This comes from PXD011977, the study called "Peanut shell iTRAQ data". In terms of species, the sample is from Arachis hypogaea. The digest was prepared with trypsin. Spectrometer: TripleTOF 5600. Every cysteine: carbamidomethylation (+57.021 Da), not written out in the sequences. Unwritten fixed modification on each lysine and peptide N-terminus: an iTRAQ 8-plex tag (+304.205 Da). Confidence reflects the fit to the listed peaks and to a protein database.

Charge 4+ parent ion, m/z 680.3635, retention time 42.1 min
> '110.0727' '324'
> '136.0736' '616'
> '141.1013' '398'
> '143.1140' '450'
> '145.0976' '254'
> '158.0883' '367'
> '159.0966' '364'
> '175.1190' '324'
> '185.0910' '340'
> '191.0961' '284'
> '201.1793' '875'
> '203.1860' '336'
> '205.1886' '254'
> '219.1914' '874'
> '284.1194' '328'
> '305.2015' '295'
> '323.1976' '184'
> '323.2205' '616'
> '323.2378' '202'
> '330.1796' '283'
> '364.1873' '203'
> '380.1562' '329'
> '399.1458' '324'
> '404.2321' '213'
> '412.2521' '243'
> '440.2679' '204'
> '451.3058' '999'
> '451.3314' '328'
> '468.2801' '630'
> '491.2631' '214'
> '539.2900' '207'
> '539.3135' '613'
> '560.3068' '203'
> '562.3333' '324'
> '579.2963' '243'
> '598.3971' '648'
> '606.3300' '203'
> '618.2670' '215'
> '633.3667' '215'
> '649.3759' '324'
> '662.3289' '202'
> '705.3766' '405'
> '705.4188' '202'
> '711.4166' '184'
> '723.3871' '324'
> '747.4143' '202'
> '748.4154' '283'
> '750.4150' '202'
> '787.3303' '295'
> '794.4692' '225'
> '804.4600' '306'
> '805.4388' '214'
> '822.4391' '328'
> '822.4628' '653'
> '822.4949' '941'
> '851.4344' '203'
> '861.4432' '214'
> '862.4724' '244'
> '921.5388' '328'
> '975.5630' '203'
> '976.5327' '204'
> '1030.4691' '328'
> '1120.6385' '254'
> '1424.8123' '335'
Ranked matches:
1. YAPSVVAQVTYDPSLPQFK: 99%
Mods: only the fixed ones; Formula: C113[13C]14H196N28[15N]2O35; Monoisotopic mass: 2717.4890 Da; Explained intensity: 26%; Backbone bonds with an ion: 9 of 18; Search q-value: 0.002; From protein: Heme-binding-like protein (Ahy_A02g006935, A0A445EBP2); Stretches of unproven order: P3-S4, A7-Q8, T10-L15, P16-Q17, F18-K19
Matched peaks: 598.3971 is y2; 412.2521 is y4 2+; 750.4150 is y10 2+; 468.2801 is b1; 539.3135 is b2; 723.3871 is b4; 822.4628 is b5; 921.5388 is b6; 1120.6385 is b8; 705.3766 is b4-H2O; 804.4600 is b5-H2O; 794.4692 is a5; 364.1873 is VTY internal; 136.0736 is imm. Y